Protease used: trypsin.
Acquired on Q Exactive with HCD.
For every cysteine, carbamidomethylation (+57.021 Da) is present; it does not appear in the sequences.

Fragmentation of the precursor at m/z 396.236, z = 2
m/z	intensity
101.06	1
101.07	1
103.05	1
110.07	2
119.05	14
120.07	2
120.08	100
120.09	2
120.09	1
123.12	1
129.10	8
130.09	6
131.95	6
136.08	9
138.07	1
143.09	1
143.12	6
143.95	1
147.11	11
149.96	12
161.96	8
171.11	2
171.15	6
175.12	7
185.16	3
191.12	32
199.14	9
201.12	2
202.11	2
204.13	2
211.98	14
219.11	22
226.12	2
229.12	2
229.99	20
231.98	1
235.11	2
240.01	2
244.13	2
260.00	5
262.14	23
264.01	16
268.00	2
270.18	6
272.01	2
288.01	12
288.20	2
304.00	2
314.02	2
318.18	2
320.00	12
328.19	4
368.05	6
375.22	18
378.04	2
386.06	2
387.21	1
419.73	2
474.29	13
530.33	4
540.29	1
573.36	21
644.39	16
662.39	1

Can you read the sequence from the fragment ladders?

The 2+ precursor at m/z 396.236 corresponds to a neutral mass of 790.457 Da.

y ladder (C-terminus first), start = water + proton (19.018):
y1 147.11: +128.09 = K
y2 262.14: +115.03 = D
y3 375.22: +113.08 = L/I
y4 474.29: +99.07 = V
y5 573.36: +99.07 = V
y6 644.39: +71.03 = A
Taking the last y ion from MH+ leaves 147.07 = F

b-ion ladder, read starting at the N-terminus, from a single proton (1.007):
b2 219.11: +218.10 = possibly A + F (order not shown)
b3 318.18: +99.07 = V
b5 530.33: +212.15 = possibly L/I + V (order not shown)
The last b ion falls 243.12 short of MH+ minus water, which corresponds to possibly D + K, or R + S (order not shown)

So the match is FAVVIDK, and its mass works out to 790.459 Da. The mass differences alone cannot distinguish L from I.

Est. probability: 99%
Assignments: 120.08: F immonium, 191.12: a2, 262.14: y2, 219.11: b2, 573.36: y5, 375.22: y3, 644.39: y6, 474.29: y4, 147.11: y1, 199.14: internal VV, 129.10: y1-H2O, 143.12: internal AV-CO, 270.18: internal AVV, 130.09: y1-NH3, 171.15: internal VV-CO, 530.33: b5, 328.19: internal VID, 318.18: b3, 244.13: y2-H2O, 229.12: internal ID, 171.11: internal AV, 201.12: internal ID-CO